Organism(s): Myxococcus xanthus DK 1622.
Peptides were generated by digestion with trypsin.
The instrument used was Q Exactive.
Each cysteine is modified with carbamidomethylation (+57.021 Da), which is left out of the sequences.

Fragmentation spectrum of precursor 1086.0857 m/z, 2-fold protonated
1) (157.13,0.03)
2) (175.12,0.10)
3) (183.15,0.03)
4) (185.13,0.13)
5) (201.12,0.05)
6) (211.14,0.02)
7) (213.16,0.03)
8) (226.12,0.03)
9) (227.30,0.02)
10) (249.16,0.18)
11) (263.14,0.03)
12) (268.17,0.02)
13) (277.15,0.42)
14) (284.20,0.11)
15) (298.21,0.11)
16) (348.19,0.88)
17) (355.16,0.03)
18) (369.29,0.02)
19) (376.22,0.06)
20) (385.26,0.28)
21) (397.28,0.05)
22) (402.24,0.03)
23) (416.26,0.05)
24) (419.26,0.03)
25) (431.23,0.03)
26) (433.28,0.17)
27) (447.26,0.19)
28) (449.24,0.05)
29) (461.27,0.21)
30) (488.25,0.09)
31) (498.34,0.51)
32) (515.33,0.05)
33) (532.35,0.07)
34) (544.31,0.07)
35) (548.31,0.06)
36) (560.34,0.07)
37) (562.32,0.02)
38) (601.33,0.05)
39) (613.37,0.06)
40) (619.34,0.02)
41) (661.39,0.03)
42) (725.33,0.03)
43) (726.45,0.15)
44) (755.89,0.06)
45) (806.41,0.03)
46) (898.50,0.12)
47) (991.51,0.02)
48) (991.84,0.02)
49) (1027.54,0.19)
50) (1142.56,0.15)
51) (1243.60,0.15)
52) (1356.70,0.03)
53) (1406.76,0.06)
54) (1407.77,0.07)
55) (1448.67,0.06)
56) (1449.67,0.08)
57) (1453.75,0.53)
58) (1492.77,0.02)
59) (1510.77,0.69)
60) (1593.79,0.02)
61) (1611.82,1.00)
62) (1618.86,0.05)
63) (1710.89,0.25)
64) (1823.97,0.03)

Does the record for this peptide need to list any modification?
Negative.

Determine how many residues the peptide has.
The peptide is 20 residues long.

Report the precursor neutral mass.
2170.157 Da; that is (m/z − 1.00728) times 2.

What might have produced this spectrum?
{"YLALVTGPLTDEGDIDLPLR": "very high"}

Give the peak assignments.
y1 +R 175.12
y3 +PL 385.26
y4 +L 498.34
y5 +D 613.37
y6 +I 726.45
y8 +GD 898.50
y9 +E 1027.54
y10 +D 1142.56
y12 +LT 1356.70
y13 +P 1453.75
y14 +G 1510.77
y14²⁺ 755.89
y15 +T 1611.82
y15²⁺ 806.41
y16 +V 1710.89
y17 +L 1823.97
b2 +YL 277.15
b3 +A 348.19
b4 +L 461.27
b5 +V 560.34
b6 +T 661.39
y14-H2O 1492.77
a2 249.16
a4 433.28
a5 532.35
internal LA-CO 157.13
internal PL-CO 183.15
internal LA 185.13
internal VT 201.12
internal PL 211.14
internal LV 213.16
internal GPL 268.17
internal ALV 284.20
internal LAL 298.21
internal LALV 397.28

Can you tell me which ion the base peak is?
m/z 1611.82, ion y15, the last 15 residues (TGPLTDEGDIDLPLR), charge 1+.

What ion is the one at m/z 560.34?
The signal at m/z 560.34 corresponds to b5, namely the first 5 residues (YLALV), charge 1+.

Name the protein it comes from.
Pseudouridine synthase (MXAN_2548, Q1D9A6), residues 173 to 192.